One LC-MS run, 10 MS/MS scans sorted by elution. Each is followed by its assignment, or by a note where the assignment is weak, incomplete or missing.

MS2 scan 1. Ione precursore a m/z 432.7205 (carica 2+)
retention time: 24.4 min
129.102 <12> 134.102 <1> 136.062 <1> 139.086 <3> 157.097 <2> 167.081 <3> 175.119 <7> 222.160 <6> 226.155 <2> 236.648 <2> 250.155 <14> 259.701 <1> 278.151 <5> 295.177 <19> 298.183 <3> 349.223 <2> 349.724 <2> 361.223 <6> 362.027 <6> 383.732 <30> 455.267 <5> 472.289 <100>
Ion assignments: none made
Putative IDs: unknown

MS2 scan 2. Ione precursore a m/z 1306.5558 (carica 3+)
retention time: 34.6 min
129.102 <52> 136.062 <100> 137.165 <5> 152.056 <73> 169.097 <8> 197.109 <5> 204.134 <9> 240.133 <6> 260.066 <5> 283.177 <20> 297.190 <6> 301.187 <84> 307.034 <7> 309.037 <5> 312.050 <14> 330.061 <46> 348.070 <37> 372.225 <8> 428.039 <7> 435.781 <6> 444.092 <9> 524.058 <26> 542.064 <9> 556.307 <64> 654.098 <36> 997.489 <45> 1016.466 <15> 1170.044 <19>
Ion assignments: none made
Putative IDs: unidentified

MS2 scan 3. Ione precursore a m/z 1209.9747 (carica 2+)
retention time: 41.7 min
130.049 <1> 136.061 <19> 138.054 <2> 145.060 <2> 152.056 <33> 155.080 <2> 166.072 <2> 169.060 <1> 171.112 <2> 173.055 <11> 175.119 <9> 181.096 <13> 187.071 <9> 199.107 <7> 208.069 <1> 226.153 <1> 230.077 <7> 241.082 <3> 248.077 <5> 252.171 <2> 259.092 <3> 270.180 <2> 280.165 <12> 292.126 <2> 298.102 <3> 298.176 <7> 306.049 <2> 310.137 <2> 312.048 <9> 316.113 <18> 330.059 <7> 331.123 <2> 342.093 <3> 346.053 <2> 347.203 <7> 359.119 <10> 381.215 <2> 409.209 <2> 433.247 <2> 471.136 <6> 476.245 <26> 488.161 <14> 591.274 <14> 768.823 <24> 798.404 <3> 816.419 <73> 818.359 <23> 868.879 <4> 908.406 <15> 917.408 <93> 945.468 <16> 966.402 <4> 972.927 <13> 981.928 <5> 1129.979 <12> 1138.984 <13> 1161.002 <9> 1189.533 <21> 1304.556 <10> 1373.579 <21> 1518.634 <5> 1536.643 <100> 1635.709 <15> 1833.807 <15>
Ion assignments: none made
Putative IDs: unknown

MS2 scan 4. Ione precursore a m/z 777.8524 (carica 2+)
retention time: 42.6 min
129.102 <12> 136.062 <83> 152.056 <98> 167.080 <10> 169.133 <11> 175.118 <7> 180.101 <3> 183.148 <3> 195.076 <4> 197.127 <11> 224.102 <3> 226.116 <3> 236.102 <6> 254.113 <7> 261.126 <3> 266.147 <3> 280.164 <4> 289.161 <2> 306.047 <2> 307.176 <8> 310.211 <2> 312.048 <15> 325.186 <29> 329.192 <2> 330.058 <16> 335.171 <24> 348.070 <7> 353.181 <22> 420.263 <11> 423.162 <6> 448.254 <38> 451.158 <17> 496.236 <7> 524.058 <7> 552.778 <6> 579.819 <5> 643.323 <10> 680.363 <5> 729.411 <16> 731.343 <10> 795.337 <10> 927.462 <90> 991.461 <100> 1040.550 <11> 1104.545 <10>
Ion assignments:
y1: 175.118
y8: 795.337
y10: 991.461
y10(2+): 496.236
y11: 1104.545
y11(2+): 552.778
b4: 451.158
y8-CH4SO: 731.343
y10-CH4SO: 927.462
y11-CH4SO: 1040.550
b3-H3PO4: 254.113
b4-H3PO4: 353.181
a4: 423.162
internal PVL: 310.211
Putative IDs:
  SS(+79.97)PVLPVGSAM(+15.99)NGSR - 55%
  S(+79.97)SPVLPVGSAM(+15.99)NGSR - 30%
These differ only in where the modification sits.

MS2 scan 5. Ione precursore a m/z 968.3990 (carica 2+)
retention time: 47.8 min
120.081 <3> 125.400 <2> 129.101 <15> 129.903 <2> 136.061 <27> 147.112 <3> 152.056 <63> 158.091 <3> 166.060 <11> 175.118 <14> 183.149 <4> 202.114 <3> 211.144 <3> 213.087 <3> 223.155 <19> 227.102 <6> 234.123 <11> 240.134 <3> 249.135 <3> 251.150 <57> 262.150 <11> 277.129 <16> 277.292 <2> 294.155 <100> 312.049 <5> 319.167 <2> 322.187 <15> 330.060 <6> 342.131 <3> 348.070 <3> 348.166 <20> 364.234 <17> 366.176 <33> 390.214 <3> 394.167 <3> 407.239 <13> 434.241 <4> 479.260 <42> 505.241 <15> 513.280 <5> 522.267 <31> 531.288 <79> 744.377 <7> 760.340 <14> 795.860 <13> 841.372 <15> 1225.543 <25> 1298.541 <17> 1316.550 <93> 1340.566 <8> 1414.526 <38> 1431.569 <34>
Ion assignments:
y1: 175.118
y2: 262.150
y4: 390.214
y5: 505.241
b10: 1316.550
b11: 1431.569
y1-NH3: 158.091
b10-H2O: 1298.541
b11-NH3: 1414.526
Putative IDs:
  NRDEVQAM(+15.99)IY(+79.97)DDGASR - 40%

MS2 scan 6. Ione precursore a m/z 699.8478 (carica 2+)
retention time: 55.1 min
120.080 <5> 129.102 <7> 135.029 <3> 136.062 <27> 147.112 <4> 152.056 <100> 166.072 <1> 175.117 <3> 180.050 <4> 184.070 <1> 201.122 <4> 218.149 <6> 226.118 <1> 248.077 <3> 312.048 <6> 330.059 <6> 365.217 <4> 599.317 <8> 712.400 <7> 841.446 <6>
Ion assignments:
y1: 147.112
y2: 218.149
y3: 365.217
y5: 599.317
y6: 712.400
y7: 841.446
y1-H2O: 129.102
a2: 201.122
immonium F: 120.080
Putative IDs:
  LDNNTELSFFAK - 99%
Precursor error: -1.2 ppm
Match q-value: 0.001

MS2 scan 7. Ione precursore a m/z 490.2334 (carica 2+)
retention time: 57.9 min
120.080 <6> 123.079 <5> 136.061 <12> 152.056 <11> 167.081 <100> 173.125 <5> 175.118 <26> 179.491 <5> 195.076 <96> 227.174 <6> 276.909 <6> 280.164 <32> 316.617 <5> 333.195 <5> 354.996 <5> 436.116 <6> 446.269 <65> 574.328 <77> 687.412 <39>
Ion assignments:
y1: 175.118
y4: 446.269
y5: 574.328
y6: 687.412
b2-H3PO4: 195.076
Putative IDs:
  (-17.03)-QT(+79.97)LQSAIR - 80%

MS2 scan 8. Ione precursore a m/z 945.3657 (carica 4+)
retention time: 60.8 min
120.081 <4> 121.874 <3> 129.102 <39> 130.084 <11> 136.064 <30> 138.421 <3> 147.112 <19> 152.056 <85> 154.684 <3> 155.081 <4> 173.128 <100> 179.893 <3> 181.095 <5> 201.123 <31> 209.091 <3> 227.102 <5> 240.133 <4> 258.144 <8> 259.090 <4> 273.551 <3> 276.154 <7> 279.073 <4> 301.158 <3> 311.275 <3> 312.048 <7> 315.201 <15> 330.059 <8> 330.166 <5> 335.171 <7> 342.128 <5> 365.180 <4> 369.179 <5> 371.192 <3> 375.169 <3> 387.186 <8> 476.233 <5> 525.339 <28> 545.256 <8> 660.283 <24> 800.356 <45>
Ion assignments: none made
Putative IDs: unassigned

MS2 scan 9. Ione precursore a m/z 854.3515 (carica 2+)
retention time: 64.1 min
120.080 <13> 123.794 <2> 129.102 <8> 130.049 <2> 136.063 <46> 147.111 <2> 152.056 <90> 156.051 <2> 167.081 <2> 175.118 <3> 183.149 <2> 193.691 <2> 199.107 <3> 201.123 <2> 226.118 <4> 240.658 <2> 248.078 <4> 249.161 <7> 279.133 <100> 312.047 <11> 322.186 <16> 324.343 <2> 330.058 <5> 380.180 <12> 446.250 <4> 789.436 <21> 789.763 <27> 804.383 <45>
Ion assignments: none made
Putative IDs: no peptide assigned

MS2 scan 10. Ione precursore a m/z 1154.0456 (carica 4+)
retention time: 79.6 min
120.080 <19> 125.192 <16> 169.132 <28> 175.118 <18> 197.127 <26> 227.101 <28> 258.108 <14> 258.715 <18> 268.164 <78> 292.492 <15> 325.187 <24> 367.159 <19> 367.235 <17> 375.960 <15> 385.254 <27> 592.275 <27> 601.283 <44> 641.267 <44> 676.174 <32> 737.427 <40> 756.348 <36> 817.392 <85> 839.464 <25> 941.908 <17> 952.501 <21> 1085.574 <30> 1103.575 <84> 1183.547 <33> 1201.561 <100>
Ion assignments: none made
Putative IDs: not identified

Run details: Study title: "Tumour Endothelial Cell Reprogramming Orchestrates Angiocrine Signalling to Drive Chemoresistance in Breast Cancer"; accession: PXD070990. Source organism: Mus musculus. Cells lysed in 8 M urea, reduced, alkylated, trypsin-bead digested, C18 desalted; phosphopeptides enriched with TiO2; label-free LC-MS/MS on Q Exactive, Mascot search, Pescal quantification. The sample was digested using trypsin. Spectrometer: Q Exactive.